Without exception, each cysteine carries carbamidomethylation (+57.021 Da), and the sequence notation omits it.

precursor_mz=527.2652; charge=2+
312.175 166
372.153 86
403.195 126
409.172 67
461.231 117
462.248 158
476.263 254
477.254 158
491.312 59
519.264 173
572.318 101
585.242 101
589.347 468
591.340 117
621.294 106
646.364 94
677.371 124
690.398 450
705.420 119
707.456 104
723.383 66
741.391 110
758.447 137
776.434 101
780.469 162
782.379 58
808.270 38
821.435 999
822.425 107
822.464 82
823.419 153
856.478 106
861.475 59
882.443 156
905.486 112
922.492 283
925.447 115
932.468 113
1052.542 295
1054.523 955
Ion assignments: 476.263 -> y4, 589.347 -> y5, 690.398 -> y6, 821.435 -> y7, 922.492 -> y8, 572.318 -> y5-17
Shortlist:
1. MTMTLGLMR, 0.99
PTMs: none
Monoisotopic mass: 1052.5181 Da
Backbone bonds with an ion: 5 of 8
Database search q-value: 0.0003
Protein's organism: Mus musculus
Measured neutral mass: 1052.516 Da
Order taken from the database: G6-R9

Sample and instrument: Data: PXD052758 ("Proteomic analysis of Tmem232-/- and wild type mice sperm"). Origin (species): Mus musculus. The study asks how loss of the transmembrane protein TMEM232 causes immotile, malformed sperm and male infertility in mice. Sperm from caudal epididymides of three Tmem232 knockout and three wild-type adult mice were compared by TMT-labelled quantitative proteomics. Conditions of this sample: material: sperm from caudal epididymis; time: 8 weeks old; multiplexed genotypes: Tmem232 knockout and wild type. Proteolysis was carried out with trypsin. Acquisition was done on timsTOF Pro. Fragments with a clear isotope pattern were recalculated as singly charged ions.